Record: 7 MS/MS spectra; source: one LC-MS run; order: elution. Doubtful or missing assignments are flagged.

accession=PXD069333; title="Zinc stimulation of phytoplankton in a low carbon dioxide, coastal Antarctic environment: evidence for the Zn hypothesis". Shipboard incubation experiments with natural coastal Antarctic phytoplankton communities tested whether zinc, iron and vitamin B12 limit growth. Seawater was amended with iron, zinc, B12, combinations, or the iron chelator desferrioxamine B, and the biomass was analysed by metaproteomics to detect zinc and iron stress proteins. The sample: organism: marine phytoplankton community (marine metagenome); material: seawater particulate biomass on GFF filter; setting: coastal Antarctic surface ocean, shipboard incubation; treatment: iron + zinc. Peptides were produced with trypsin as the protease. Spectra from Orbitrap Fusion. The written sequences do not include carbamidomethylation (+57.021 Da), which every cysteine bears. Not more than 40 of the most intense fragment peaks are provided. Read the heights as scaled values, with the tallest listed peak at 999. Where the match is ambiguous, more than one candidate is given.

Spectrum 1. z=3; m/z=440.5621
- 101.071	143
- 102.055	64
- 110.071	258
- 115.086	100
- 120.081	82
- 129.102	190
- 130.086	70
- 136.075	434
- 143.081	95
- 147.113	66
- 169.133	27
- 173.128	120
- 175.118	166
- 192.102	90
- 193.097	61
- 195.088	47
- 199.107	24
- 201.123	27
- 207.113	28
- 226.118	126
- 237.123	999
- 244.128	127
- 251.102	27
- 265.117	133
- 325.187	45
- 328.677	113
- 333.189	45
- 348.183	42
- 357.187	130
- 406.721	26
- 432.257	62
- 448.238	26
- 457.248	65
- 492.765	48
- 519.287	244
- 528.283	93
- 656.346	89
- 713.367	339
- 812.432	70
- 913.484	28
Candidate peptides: unidentified

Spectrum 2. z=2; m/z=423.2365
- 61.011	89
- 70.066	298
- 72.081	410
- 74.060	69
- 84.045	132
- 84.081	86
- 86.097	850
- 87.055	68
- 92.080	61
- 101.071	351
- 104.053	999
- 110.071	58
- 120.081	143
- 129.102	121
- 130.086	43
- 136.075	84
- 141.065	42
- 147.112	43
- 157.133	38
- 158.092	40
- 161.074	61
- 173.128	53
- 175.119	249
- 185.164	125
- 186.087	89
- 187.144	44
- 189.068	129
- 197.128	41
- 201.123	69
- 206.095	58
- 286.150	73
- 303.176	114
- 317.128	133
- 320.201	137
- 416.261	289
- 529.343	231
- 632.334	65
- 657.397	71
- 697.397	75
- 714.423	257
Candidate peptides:
1. MGQILQR | 0.95
Calculated mass: 844.4589 Da
Error: -0.5 ppm
Bond coverage: 6 of 6
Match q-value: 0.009
Fragment ions: 175.119 [y1] | 303.176 [y2] | 416.261 [y3] | 529.343 [y4] | 657.397 [y5] | 714.423 [y6] | 189.068 [b2] | 317.128 [b3] | 158.092 [y1-NH3] | 286.150 [y2-NH3] | 697.397 [y6-NH3] | 161.074 [a2] | 186.087 [int GQ] | 84.045 [Q-NH3 immonium] | 86.097 [L/I immonium] | 101.071 [Q immonium] | 104.053 [M immonium]

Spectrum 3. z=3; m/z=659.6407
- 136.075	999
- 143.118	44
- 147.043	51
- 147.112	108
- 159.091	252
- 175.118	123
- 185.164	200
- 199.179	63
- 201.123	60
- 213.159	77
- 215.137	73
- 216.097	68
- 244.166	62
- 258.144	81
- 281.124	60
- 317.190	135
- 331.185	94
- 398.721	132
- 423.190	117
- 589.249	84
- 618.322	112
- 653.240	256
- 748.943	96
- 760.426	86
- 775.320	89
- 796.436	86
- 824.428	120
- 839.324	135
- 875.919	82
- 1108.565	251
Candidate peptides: no peptide assigned

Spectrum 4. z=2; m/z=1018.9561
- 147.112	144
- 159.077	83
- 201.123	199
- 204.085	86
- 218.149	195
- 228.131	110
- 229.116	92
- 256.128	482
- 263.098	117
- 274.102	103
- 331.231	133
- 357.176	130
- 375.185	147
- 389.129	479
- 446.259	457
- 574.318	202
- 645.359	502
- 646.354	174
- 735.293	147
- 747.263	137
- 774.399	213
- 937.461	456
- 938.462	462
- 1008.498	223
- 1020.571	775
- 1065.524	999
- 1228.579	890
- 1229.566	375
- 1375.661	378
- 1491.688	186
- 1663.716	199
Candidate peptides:
1. SSVTGDDFYGAYEAQDIAK | 0.99
Calculated mass: 2035.9011 Da
Error: -1.7 ppm
Bond coverage: 13 of 18
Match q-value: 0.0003
Fragment ions: 147.112 [y1] | 218.149 [y2] | 331.231 [y3] | 446.259 [y4] | 574.318 [y5] | 645.359 [y6] | 774.399 [y7] | 937.461 [y8] | 1008.498 [y9] | 1065.524 [y10] | 1228.579 [y11] | 1375.661 [y12] | 375.185 [b4] | 201.123 [y2-NH3] | 256.128 [b3-H2O] | 357.176 [b4-H2O] | 159.077 [int TG] | 229.116 [int DI] | 274.102 [int TGD] | 389.129 [int TGDD] | 938.462 [y8 13C]

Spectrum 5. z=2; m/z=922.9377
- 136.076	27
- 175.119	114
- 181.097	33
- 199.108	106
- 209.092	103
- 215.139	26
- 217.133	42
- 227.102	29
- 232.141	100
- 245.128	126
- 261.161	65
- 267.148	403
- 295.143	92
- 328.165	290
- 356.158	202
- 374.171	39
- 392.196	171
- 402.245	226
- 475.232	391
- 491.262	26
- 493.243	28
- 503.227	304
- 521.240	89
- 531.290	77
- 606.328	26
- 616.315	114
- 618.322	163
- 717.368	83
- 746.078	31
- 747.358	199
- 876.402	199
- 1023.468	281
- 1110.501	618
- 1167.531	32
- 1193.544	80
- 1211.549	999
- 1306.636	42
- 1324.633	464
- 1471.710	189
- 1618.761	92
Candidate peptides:
1. EPFFLSGTNYNEALSR | 0.80
Fragment ions: 175.119 [y1] | 1211.549 [y11] | 1324.633 [y12] | 1471.710 [y13] | 1618.761 [y14] | 227.102 [b2] | 374.171 [b3] | 521.240 [b4] | 245.128 [y2-NH3] | 1193.544 [y11-H2O] | 1306.636 [y12-H2O] | 209.092 [b2-H2O] | 356.158 [b3-H2O] | 503.227 [b4-H2O] | 616.315 [b5-H2O] | 199.108 [a2] | 493.243 [a4] | 261.161 [int FL] | 267.148 [int FF-CO] | 295.143 [int FF] | 392.196 [int PFF] | 136.076 [Y immonium]

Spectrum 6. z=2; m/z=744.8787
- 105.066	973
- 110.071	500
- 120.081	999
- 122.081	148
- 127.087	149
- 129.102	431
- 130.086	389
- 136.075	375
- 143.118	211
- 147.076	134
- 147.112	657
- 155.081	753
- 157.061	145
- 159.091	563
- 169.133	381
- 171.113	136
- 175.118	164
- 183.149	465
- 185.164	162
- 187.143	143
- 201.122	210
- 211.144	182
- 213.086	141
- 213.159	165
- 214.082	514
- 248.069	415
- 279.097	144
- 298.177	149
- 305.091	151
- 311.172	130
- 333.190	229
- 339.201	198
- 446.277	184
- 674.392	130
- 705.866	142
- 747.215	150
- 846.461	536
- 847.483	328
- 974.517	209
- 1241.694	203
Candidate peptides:
1. SCGPLQTALDLWK | 0.99
Calculated mass: 1487.7443 Da
Error: -0.9 ppm
Bond coverage: 8 of 12
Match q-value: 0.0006
Fragment ions: 147.112 [y1] | 333.190 [y2] | 446.277 [y3] | 674.392 [y5] | 846.461 [y7] | 974.517 [y8] | 1241.694 [y11] | 248.069 [b2] | 305.091 [b3] | 129.102 [y1-H2O] | 130.086 [y1-NH3] | 339.201 [int PLQ] | 159.091 [W immonium]

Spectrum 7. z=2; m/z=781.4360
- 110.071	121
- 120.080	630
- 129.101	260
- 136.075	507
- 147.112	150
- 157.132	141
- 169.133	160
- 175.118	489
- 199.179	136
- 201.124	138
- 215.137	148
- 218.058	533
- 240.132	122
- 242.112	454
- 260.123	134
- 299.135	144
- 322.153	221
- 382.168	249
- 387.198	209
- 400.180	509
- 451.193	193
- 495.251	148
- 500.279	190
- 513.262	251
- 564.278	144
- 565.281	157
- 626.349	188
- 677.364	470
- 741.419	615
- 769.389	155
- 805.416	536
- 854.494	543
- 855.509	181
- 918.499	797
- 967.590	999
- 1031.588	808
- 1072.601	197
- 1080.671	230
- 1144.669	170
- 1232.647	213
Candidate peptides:
1. GTTGTILLQLLEM[Oxidation]R | 0.99
Calculated mass: 1560.8545 Da
Error: +1.9 ppm
Bond coverage: 10 of 13
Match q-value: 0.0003
Fragment ions: 175.118 [y1] | 322.153 [y2] | 451.193 [y3] | 564.278 [y4] | 677.364 [y5] | 805.416 [y6] | 918.499 [y7] | 1031.588 [y8] | 1144.669 [y9] | 260.123 [b3] | 387.198 [y3-CH4SO] | 500.279 [y4-CH4SO] | 741.419 [y6-CH4SO] | 967.590 [y8-CH4SO] | 1080.671 [y9-CH4SO] | 242.112 [b3-H2O] | 299.135 [b4-H2O] | 400.180 [b5-H2O] | 513.262 [b6-H2O] | 626.349 [b7-H2O] | 215.137 [int TI]